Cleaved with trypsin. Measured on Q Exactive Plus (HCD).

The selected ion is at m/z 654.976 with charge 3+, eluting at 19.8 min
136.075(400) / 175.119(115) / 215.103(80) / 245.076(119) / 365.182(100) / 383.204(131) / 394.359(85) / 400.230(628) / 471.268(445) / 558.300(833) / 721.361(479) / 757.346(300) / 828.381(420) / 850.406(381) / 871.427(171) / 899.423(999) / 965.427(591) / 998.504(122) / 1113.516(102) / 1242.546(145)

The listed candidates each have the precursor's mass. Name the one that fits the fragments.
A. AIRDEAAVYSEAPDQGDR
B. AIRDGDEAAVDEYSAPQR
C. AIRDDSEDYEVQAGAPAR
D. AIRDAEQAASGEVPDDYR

Selected: B, AIRDGDEAAVDEYSAPQR. Number of matched b and y ions: 1 for A, 13 for B, 2 for C and 1 for D.

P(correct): 99%
Fragment assignments: [(175.119, "y1"), (400.230, "y3"), (471.268, "y4"), (558.300, "y5"), (721.361, "y6"), (850.406, "y7"), (965.427, "y8"), (757.346, "b7"), (828.381, "b8"), (899.423, "b9"), (998.504, "b10"), (1113.516, "b11"), (1242.546, "b12"), (383.204, "y3-NH3"), (871.427, "a9"), (215.103, "VD internal"), (245.076, "DE internal"), (136.075, "imm Y")]